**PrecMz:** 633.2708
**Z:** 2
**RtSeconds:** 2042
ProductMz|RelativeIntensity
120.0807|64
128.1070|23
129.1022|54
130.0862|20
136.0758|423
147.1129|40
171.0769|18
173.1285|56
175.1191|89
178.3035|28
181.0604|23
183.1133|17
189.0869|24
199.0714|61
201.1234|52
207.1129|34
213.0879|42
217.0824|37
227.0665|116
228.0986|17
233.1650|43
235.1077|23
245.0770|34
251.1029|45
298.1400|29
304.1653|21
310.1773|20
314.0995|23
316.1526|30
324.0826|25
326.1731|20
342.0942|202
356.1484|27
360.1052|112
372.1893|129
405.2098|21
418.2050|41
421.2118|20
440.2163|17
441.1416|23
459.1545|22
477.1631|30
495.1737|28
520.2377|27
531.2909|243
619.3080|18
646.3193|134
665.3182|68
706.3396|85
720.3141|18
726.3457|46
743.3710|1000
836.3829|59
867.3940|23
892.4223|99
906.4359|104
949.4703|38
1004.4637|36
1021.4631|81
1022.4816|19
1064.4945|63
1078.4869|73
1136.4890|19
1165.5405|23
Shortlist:
1. EDDYPDLNER (confident, 99%)
Elemental formula: C52H76N14O23
Monoisotopic mass: 1264.5208 Da
Mass error: +5.0 ppm
Explained intensity: 65%
Bonds covered: 9 of 9
Residues whose order the peaks leave open: none
Assigned peaks:
136.0758 imm Y
175.1191 y1
213.0879 int. PD
217.0824 a2
227.0665 b2-H2O
245.0770 b2
304.1653 y2
326.1731 int. PDL
342.0942 b3-H2O
360.1052 b3
372.1893 y6²⁺
418.2050 y3
440.2163 int. PDLN
531.2909 y4
646.3193 y5
726.3457 y6-NH3
743.3710 y6
906.4359 y7
1021.4631 y8
1136.4890 y9

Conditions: Digestion: trypsin. Instrument = Orbitrap Fusion Lumos.